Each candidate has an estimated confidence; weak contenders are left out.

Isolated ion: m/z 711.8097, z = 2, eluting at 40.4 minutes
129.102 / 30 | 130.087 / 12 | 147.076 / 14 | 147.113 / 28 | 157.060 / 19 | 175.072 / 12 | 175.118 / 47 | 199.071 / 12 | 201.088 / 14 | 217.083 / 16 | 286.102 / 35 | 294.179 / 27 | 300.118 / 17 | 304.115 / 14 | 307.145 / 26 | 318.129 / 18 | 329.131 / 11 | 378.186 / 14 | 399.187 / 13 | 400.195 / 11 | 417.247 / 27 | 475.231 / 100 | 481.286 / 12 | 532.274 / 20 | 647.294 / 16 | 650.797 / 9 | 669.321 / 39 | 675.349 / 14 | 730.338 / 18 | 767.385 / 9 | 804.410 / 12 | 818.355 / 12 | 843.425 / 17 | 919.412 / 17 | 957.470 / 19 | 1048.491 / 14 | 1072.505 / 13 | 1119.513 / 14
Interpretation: SSEAEDESLPAC(cam)K, very likely, 90%
PTMs: carbamidomethylation on C12
Chemical formula: C56H91N15O26S
Share of listed intensity explained: 52%
Bonds covered: 8 of 12
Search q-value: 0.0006
From protein: Ribonuclease P/MRP subunit p30 (Rpp30, A0A8I6AG83)
Ion assignments: 129.102 y1-H2O+, 130.087 y1-NH3+, 147.076 a2+, 147.113 y1+, 157.060 b2-H2O+, 175.072 b2+, 199.071 SE-H2O internal, 201.088 EA internal, 217.083 SE internal, 286.102 b3-H2O+, 304.115 b3+, 307.145 y2+, 329.131 PAC(cam) internal, 378.186 y3+, 475.231 y4+, 675.349 y6+, 919.412 y8+, 1119.513 y10+

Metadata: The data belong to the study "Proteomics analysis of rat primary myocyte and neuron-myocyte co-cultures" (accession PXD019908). The specimen is from Rattus norvegicus. Sample conditions: material: neonatal cardiomyocyte and sympathetic neuron co-culture cells; treatment: co-culture with sympathetic stellate neurons. The digesting enzyme was trypsin. The mass spectrometer used for acquisition was Q Exactive.